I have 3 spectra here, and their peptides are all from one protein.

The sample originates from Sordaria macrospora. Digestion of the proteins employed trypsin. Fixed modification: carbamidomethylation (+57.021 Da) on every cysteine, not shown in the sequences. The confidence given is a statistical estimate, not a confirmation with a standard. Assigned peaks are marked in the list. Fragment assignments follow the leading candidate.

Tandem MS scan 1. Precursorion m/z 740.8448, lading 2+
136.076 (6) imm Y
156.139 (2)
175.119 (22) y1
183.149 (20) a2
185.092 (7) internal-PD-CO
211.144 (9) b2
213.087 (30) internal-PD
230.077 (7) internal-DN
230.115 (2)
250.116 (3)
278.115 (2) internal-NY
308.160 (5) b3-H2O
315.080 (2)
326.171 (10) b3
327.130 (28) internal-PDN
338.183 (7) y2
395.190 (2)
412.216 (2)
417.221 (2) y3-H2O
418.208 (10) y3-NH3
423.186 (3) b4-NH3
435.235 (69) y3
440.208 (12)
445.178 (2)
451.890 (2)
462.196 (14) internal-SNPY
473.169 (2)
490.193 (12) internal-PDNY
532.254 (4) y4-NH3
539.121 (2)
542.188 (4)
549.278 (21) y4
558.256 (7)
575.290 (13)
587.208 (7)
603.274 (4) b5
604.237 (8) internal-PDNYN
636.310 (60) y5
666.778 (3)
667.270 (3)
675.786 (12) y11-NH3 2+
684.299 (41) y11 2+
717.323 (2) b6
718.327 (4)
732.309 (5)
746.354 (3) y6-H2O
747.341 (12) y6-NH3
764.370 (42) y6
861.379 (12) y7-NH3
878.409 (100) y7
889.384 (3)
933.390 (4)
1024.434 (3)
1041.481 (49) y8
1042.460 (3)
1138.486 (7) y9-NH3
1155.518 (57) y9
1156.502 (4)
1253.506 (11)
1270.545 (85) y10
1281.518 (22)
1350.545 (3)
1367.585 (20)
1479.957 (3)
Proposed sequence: LPDNYNQSNPYR
Certainty: 99%

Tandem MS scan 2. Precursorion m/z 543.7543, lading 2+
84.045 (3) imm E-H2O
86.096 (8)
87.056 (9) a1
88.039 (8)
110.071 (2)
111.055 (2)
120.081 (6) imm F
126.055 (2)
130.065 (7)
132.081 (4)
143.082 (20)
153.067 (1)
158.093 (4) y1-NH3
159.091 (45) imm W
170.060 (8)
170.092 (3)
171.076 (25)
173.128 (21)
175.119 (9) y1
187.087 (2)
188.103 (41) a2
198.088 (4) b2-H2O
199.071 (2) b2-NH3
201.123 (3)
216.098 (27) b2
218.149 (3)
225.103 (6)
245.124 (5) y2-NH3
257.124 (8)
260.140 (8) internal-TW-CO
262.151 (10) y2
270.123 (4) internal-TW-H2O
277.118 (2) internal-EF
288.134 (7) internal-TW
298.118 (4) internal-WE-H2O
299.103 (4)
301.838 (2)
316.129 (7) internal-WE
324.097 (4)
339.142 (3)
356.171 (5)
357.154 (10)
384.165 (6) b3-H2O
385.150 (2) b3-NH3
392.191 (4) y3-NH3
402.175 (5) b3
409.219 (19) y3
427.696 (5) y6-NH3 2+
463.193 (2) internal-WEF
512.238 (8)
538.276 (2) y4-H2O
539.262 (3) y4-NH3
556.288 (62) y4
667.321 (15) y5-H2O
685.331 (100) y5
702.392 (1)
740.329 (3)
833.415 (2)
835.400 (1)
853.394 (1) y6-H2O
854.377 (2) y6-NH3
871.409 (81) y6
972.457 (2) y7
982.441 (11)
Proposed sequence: NTWEFFSR
Certainty: 99%

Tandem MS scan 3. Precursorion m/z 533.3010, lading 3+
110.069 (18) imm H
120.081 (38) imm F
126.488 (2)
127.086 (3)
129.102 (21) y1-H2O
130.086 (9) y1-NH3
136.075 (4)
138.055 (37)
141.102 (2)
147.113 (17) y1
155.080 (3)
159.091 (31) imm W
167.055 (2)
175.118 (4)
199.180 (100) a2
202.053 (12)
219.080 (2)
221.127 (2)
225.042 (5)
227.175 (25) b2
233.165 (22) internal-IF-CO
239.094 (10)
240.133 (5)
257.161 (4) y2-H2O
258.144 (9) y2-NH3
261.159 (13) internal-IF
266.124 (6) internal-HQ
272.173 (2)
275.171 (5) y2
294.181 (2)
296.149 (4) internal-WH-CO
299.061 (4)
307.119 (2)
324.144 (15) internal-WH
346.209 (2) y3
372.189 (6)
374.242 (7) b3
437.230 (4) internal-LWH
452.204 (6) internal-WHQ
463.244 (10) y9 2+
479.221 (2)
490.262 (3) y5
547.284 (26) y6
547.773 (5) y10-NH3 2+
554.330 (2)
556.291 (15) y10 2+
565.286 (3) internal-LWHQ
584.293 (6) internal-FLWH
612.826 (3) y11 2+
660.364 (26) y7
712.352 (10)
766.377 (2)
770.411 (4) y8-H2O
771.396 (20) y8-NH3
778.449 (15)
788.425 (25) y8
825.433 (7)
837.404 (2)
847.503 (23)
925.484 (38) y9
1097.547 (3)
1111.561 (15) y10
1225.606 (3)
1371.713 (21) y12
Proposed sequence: LIFLWHQLGGSAQK
Certainty: 99%

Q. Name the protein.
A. feruloyl esterase (SMACR_04544, A0A8S8ZPB0).

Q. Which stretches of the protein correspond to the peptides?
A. LPDNYNQSNPYR (59-70), LIFLWHQLGGSAQK (71-84), NTWEFFSR (281-288).

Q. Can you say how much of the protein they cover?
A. covered=34; length=290 residues; coverage=12%